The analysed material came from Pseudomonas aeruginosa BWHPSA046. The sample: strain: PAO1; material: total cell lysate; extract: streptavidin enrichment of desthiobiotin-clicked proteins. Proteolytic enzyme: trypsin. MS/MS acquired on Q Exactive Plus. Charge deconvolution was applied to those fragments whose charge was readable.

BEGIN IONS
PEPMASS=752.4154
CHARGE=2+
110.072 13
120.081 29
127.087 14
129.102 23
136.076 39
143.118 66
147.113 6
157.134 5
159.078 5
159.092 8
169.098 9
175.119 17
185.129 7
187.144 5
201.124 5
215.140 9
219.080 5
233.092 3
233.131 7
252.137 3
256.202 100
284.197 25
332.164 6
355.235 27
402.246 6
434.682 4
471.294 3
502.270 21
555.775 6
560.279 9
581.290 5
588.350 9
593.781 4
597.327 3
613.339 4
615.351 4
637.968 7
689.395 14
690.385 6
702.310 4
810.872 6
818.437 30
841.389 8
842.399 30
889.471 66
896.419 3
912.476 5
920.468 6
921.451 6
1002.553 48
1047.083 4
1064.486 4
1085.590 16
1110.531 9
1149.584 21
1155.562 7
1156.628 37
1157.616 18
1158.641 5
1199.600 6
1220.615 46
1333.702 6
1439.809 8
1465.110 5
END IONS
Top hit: (cam)-LLAM(ox)LAETSVGGLR - medium
Fragment assignments: 143.118 a1, 157.134 int. LA-CO, 175.119 y1, 185.129 int. LA, 219.080 int. AM(ox), 256.202 a2, 284.197 b2, 332.164 int. LAM(ox), 355.235 b3, 402.246 y4, 502.270 b4, 588.350 y6, 615.351 b5, 689.395 y7, 818.437 y8, 889.471 y9, 1002.553 y10, 1085.590 y11-CH4SO, 1149.584 y11, 1156.628 y12-CH4SO, 1220.615 y12, 1333.702 y13